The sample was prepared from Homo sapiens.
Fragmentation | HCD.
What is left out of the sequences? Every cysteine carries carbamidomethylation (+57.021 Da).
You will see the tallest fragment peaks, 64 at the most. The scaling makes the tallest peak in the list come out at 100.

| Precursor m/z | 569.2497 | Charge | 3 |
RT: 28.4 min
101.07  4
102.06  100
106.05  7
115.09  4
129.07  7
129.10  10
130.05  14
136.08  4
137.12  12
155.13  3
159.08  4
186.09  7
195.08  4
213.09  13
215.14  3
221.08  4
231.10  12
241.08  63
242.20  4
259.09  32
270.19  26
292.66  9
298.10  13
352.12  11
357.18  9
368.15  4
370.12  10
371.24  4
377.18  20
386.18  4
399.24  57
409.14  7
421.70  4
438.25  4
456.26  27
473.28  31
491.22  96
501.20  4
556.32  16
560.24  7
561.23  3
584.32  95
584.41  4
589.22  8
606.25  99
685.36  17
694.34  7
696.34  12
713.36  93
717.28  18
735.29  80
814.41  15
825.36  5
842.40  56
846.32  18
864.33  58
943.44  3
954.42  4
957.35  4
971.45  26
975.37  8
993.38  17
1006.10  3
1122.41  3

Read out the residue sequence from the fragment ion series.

The neutral mass is 1704.727 Da for the 3+ precursor at m/z 569.2497.

For the y series, read from the C-terminus and start from water plus a proton (19.018):
y1 106.05: +87.03 = S
y2 221.08: +115.03 = D
y3 377.18: +156.10 = R
y4 491.22: +114.04 = N
y5 606.25: +115.03 = D
y6 735.29: +129.04 = E
y7 864.33: +129.04 = E
y8 993.38: +129.05 = E
y9 1122.41: +129.03 = E
Subtracting the last y ion from MH+: 583.32 = a stretch of undetermined residues

b series | from N-terminus | start H+ (1.007):
b2 270.19: +269.18 = a gap (could be L/I + R, in either order)
b3 399.24: +129.05 = E
b4 456.26: +57.02 = G
b5 584.32: +128.06 = Q
b6 713.36: +129.04 = E
b7 842.40: +129.04 = E
b8 971.45: +129.05 = E

What the steps support is (269.18 Da)EGQEEEEDNRDS; they leave the rest open.

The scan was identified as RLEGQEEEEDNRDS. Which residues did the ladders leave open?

269.18: RL, 269.185 by calculation
Calculated mass 1704.719 Da; observed 1704.727 Da.

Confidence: very high, 99%
Peak identities: 106.05 y1+ +S, 221.08 y2+ +D, 377.18 y3+ +R, 491.22 y4+ +N, 606.25 y5+ +D, 735.29 y6+ +E, 368.15 y6++, 864.33 y7+ +E, 993.38 y8+ +E, 1122.41 y9+ +E, 270.19 b2+ +RL, 399.24 b3+ +E, 456.26 b4+ +G, 584.32 b5+ +Q, 292.66 b5++, 713.36 b6+ +E, 357.18 b6++, 842.40 b7+ +E, 421.70 b7++, 971.45 b8+ +E, 589.22 y5-NH3+, 717.28 y6-H2O+, 846.32 y7-H2O+, 975.37 y8-H2O+, 438.25 b4-H2O+, 954.42 b8-NH3+, 242.20 a2+, 371.24 a3+, 556.32 a5+, 685.36 a6+, 814.41 a7+, 186.09 internal GQ, 231.10 internal EE-CO, 241.08 internal EE-H2O, 259.09 internal EE, 386.18 internal DNR, 501.20 internal DNRD, 101.07 immonium Q, 102.06 immonium E